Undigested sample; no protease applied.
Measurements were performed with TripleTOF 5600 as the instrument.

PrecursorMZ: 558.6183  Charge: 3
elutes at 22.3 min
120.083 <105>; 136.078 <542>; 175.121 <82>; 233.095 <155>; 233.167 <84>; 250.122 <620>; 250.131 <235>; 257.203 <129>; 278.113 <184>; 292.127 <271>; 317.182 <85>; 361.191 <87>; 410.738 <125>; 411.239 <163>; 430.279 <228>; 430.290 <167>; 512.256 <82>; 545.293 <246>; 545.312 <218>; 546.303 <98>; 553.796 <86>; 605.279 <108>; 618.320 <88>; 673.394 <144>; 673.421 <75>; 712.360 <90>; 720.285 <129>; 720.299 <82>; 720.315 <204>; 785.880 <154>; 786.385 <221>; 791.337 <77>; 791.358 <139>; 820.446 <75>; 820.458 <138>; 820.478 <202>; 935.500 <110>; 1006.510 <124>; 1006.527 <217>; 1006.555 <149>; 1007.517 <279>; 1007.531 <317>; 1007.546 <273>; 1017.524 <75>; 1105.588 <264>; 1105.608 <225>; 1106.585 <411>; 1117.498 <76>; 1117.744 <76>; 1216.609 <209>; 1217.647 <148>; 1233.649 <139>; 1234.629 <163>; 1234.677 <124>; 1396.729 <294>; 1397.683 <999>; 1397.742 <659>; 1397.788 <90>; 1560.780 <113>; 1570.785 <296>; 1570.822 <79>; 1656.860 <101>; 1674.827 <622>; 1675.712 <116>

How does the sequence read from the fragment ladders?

Taking the precursor at m/z 558.6183 with its charge of 3+, we get a neutral mass of 1672.833 Da.

Reading the y ions from the C-terminus, with water plus a proton (19.018) as the start:
y1 175.121: +156.103 = R
y? 430.279: +255.158 = perhaps R + V (order unknown)
y? 545.312: +115.033 = D
y? 673.394: +128.082 = K
y? 820.458: +147.064 = F
y? 935.500: +115.042 = D
y? 1006.527: +71.027 = A
y? 1105.608: +99.081 = V
y? 1233.649: +128.041 = Q
y? 1396.729: +163.080 = Y
Delta (MH+ - last y): 277.11 = perhaps N + Y (order unknown)

Combined: <277.11>YQVADFKD<255.158>R. These steps give only the mass of each gap.

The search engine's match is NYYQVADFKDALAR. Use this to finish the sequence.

277.11 = NY (calculated 277.106)
255.158 = ALA (calculated 255.158)
The whole peptide comes to 1672.821 Da, against 1672.833 measured.

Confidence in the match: 99%
Annotation:
175.121,y1
430.279,y4
545.312,y5
673.394,y6
820.458,y7
410.738,y7^2
935.500,y8
1006.527,y9
1105.608,y10
1233.649,y11
1396.729,y12
278.113,b2
1216.609,y11-NH3
250.122,a2
120.083,Imm-F
136.078,Imm-Y